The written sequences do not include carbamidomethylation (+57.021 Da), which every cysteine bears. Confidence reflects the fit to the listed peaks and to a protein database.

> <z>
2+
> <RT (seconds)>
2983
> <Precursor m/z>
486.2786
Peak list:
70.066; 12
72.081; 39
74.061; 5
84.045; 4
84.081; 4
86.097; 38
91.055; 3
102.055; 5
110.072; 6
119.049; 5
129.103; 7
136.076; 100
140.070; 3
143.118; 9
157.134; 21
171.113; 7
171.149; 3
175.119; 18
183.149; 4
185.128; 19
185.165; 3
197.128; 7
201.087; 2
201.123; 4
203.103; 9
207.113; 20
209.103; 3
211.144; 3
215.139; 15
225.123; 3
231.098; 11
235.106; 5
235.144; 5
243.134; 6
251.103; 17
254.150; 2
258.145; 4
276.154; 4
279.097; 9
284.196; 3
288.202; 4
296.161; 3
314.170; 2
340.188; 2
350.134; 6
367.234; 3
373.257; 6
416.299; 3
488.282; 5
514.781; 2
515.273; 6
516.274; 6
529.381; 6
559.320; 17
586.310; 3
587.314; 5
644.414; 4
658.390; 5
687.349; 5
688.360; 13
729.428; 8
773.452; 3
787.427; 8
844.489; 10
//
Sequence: ELAVADVVR
Confidence in the match: fair, 70%
Not ruled out: EIAVADVVR, speculative, 30%
These differ only by I and L, which have the same mass.
Neutral mass: 970.543 Da
Interpreted peaks for the first candidate:
ion	m/z
Imm-V	72.081
Imm-L/I	86.097
y(1)	175.119
y(5)	559.320
a(2)	215.139
y(7)	729.428
b(2)	243.134
y(3)	373.257
y(4)	488.282
y(6)	658.390
a(1)	102.055
Imm-E-18	84.045
int LAV	284.196
b(3)-18	296.161
b(2)-18	225.123
b(3)	314.170
Another precursor seems to contribute: YADYVAEDIKIR (3+, m/z 485.92): b(2) 235.106, y(2) 288.202, b(3) 350.134, y(3) 416.299, y(4) 529.381, y(5) 644.414, y(6) 773.452, y(7) 844.489

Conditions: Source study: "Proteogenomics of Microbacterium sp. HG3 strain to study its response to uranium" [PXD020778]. Derived from Microbacterium sp. Conditions of this sample: strain: HG3. The sample was digested using trypsin. Acquired on Q Exactive HF.